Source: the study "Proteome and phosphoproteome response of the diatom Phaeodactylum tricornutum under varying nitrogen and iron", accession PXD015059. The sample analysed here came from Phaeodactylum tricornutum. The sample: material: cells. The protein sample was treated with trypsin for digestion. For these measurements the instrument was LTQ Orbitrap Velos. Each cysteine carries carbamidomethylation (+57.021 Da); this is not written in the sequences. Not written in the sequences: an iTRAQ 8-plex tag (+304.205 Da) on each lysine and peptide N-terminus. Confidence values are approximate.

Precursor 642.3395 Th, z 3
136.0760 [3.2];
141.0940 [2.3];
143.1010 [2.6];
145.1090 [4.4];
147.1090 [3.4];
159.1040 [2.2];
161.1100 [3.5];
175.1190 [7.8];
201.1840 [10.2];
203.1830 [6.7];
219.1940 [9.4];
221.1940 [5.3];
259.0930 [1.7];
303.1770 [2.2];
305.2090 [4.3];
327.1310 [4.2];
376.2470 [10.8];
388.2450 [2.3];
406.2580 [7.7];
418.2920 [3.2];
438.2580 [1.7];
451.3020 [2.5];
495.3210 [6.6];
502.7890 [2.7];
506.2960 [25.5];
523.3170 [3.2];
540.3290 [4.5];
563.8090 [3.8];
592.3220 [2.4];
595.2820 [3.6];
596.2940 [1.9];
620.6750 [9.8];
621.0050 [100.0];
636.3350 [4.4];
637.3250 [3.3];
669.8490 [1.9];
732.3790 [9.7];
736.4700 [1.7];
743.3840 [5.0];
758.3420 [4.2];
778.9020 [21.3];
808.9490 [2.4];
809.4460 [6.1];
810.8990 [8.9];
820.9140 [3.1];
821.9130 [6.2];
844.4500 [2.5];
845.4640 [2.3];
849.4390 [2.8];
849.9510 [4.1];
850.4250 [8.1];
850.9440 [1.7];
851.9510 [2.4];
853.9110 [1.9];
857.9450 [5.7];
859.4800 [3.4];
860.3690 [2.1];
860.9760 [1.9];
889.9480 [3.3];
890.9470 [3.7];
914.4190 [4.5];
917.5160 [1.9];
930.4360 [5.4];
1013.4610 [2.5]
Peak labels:
* 621.0050 = parent-CH4SO^3+
* 506.2960 = y5^2+
* 376.2470 = b1
* 850.4250 = b5-CH4SO
* 175.1190 = y1
* 495.3210 = a2
* 914.4190 = b5
* 636.3350 = parent-H2O^3+
* 305.2090 = cleaved tag
* 563.8090 = y6^2+
* 523.3170 = b2
Rank 1: AFM(+15.99)EDFQKER (confidence 99%)
Mods: oxidation on M3; Elemental formula: C71[13C]14H133N21[15N]2O25S; Calculated mass: 1923.9974 Da; Intensity explained: 44%; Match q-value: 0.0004; Protein match: Clathrin light chain (PTTT1_LOCUS8506, A0A8J9T713); Precursor neutral mass: 1923.997 Da; Residues the ladder does not order: M3-E4, F6-E9